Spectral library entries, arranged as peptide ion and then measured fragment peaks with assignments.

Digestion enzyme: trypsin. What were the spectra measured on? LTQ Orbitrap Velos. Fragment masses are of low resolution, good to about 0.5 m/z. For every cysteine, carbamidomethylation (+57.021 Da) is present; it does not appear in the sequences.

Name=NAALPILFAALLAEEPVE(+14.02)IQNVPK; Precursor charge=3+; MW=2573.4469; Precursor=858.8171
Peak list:
370.25 217 "b4"
457.35 96 "y4"
519.46 144 "y9^2"
531.34 102
585.36 156 "y5"
640.64 95 "b13^2"
698.44 190 "y6"
699.42 102 "y6 13C"
719.59 281
720.51 110
754.77 146
755.52 201
758.51 147
794.62 156
795.59 135
811.67 109
823.56 151
824.58 143
831.44 139
837.66 99
839.61 149
840.55 340 "b8"
841.48 375 "y7"
842.52 230 "y7 13C"
846.47 120
847.47 151
893.23 105
895.28 96
909.68 108
910.65 147
911.60 129
923.68 107
927.78 123
928.58 259
936.82 141
951.78 193
952.85 127
1009.74 111
1010.76 103
1023.75 95
1037.64 633 "y9"
1038.66 333 "y9 13C"
1039.70 141
1052.36 138
1094.81 105
1095.66 155 "b11"
1096.78 101 "b11 13C"
1103.41 1000 "y20^2"
1104.20 515
1123.55 129
1142.54 141
1159.95 217 "y21^2"
1160.70 102
1166.43 646 "b22^2"
1167.34 385
1168.53 222
1169.63 130
1181.84 223
1182.76 161
1195.46 111 "y22^2"
1208.71 142 "b12"
1279.92 112 "b13"
1295.71 122 "y11"
1537.81 117 "b15"
//
Reliability: 0.90